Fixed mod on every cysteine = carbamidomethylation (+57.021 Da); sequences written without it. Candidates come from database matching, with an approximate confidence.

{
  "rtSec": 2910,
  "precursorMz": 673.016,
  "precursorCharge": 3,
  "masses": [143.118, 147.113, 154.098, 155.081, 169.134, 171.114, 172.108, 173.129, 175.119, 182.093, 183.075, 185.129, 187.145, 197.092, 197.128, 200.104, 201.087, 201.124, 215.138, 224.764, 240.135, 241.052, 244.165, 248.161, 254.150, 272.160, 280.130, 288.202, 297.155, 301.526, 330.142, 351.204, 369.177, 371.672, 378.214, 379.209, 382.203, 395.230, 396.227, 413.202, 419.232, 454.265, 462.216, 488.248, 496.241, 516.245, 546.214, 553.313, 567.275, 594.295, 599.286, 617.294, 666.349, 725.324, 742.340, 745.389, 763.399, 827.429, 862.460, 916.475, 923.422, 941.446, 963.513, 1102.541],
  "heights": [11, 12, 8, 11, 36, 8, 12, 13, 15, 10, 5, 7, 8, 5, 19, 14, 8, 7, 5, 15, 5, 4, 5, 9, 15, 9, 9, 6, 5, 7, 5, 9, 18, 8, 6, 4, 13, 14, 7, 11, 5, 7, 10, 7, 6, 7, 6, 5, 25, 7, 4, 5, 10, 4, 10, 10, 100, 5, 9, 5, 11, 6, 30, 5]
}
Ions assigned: 143.118 (internal-GI-CO) | 147.113 (y1) | 169.134 (internal-PV-CO) | 171.114 (internal-GI) | 172.108 (a2) | 173.129 (internal-VT-CO) | 182.093 (b2-H2O) | 183.075 (b2-NH3) | 187.145 (internal-IT-CO) | 197.128 (internal-PV) | 200.104 (b2) | 201.124 (internal-VT) | 215.138 (internal-IT) | 248.161 (y2) | 254.150 (internal-PVG) | 272.160 (internal-GIT) | 280.130 (b3-NH3) | 297.155 (b3) | 330.142 (internal-TGNG) | 369.177 (internal-PVGD) | 378.214 (b4-H2O) | 382.203 (y7 2+) | 395.230 (y3) | 396.227 (b4) | 413.202 (internal-PVTD) | 516.245 (internal-PVGDF) | 567.275 (y5) | 594.295 (b6-H2O) | 617.294 (internal-PVGDFT) | 666.349 (y6) | 745.389 (y7-H2O) | 763.399 (y7) | 862.460 (y8) | 923.422 (b10-H2O) | 941.446 (b10) | 963.513 (y9)
Rank 1: QAPVTDTGNGITVPVGDFTK
Confidence in the match: 99%
Modifications: none
Calculated mass: 2016.0164 Da
Backbone bonds with an ion: 12 of 19
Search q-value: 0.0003
Source protein: ATP synthase subunit beta (atpD, A0ABY6IBQ4)
Location: 81-100
Observed mass: 2016.026 Da
Order not shown by the fragments: Q1-A2, T5-G10, G16-D17

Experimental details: The sample is from Streptomyces peucetius subsp. caesius. The proteins were cleaved with trypsin. Data were collected with HCD fragmentation on Q Exactive HF.